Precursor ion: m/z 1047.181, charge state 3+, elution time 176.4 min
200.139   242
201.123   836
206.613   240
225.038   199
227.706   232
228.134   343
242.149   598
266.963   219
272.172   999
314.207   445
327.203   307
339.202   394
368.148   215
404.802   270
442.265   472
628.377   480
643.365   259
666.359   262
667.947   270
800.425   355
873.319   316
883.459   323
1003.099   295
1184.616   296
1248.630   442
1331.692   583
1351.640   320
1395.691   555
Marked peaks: 200.139 = int QV-CO | 201.123 = b(2) | 228.134 = int QV | 242.149 = int LQ | 272.172 = y(2) | 314.207 = b(3) | 442.265 = b(4) | 628.377 = y(5) | 800.425 = y(7) | 883.459 = y(8)-CH4SO | 1248.630 = y(11) | 1331.692 = y(12)-CH4SO | 1395.691 = y(12)
Best match: SLLQVTVENAM(ox)EADQVFSTLM(ox)GDKVEPR, 90%
Intensity explained: 62% | Taxon: Chlorobaculum tepidum | Observed mass: 3138.521 Da

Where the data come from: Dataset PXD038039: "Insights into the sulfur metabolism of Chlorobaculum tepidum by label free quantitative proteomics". The sample analysed here came from Chlorobaculum tepidum TLS. Sample conditions: material: whole cell lysate; time: 20 hours post incubation. Cleavage enzyme: trypsin. These are HCD spectra.